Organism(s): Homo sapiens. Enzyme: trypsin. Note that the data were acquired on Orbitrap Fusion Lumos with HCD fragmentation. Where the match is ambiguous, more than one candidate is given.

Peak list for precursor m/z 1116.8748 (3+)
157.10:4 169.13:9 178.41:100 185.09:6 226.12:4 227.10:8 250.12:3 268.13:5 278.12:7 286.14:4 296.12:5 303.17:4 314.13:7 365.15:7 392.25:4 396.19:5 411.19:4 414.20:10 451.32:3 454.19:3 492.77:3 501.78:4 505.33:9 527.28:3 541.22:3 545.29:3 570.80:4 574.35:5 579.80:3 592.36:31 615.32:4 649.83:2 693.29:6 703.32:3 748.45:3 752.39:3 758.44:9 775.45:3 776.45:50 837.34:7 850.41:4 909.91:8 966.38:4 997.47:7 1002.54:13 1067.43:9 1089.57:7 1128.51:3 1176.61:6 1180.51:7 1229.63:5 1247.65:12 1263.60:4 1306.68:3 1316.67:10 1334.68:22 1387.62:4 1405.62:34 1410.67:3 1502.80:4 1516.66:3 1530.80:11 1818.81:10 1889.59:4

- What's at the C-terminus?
  The residue is valine (V).

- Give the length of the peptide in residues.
  29 amino acid residues.

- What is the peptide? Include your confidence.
  (tmtpro)-SLSPSPESSASPVPSTQPQLTEGSHFMC(cam)V, 99%

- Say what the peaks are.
  * 278.12 = y2
* 693.29 = y5
* 837.34 = y7
* 966.38 = y8
* 1067.43 = y9
* 1180.51 = y10
* 1405.62 = y12
* 703.32 = y12^2
* 1818.81 = y16
* 909.91 = y16^2
* 392.25 = b1
* 505.33 = b2
* 592.36 = b3
* 776.45 = b5
* 1002.54 = b7
* 1089.57 = b8
* 1176.61 = b9
* 1247.65 = b10
* 1334.68 = b11
* 1530.80 = b13
* 1387.62 = y12-H2O
* 1516.66 = y13-NH3
* 574.35 = b3-H2O
* 758.44 = b5-H2O
* 1229.63 = b10-H2O
* 1316.67 = b11-H2O
* 748.45 = a5
* 1306.68 = a11
* 1502.80 = a13
* 157.10 = internal-SP-CO
* 185.09 = internal-SP
* 226.12 = internal-QP
* 227.10 = internal-PE
* 268.13 = internal-PST-H2O
* 286.14 = internal-PST
* 296.12 = internal-SPE-H2O
* 314.13 = internal-SPE
* 411.19 = internal-PSPE
* 414.20 = internal-PSTQ

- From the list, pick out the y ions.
  y2, y5, y7, y8, y9, y10, y12 and y16.

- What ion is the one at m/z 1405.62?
  m/z: 1405.62 | Ion: y12 | Description: the last 12 residues (PQLTEGSHFMCV), charge 1+